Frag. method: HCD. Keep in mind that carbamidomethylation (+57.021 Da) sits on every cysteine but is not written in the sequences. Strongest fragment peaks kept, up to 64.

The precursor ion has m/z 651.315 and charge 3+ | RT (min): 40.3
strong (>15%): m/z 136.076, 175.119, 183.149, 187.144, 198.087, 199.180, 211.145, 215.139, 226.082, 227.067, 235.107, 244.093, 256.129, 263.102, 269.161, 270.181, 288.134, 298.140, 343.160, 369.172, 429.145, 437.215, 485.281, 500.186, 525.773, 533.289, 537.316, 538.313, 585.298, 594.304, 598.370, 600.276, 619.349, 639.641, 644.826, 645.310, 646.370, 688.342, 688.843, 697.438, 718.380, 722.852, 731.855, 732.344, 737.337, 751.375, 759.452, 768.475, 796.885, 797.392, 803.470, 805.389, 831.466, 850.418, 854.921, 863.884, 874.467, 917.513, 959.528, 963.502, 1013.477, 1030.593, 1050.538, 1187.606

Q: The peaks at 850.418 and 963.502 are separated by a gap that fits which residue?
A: Difference 113.084, in line with leucine or isoleucine (L/I) (residue mass 113.084).

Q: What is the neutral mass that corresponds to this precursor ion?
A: Evaluating 3 × (m/z − 1.00728) gives 1950.923 Da.

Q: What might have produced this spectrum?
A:
1) QDVFSSTHSLLHYFDR (99%)

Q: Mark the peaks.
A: [(737.34, "y5"), (731.86, "y12(2+)"), (600.28, "y4"), (1050.54, "y8"), (805.39, "y13(2+)"), (850.42, "y6"), (645.31, "precursor-18(3+)"), (175.12, "y1"), (594.30, "y9(2+)"), (963.50, "y7"), (244.09, "b2"), (688.84, "y11(2+) isotope"), (343.16, "b3"), (688.34, "y11(2+)"), (854.92, "y14(2+)"), (226.08, "b2-18"), (136.08, "immonium Y"), (437.22, "y3"), (1187.61, "y9"), (644.83, "y10(2+)"), (263.10, "internal-FD"), (235.11, "internal-FS"), (369.17, "y5(2+)"), (722.85, "y12-18(2+)"), (227.07, "b2-17"), (525.77, "y8(2+)"), (797.39, "y13-17(2+) isotope"), (585.30, "y9-18(2+)"), (796.89, "y13-17(2+)")]

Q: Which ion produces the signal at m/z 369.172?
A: That's y5(2+) at m/z 369.172, in other words the last 5 residues (HYFDR), charge 2+.

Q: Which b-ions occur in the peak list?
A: b2 and b3.

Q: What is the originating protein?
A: Anaphase-promoting complex subunit 5 (ANAPC5, Q9UJX4), residues 265 to 280.

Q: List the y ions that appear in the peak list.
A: y1, y3, y4, y5, y6, y7, y8, y9, y10, y11, y12, y13 and y14.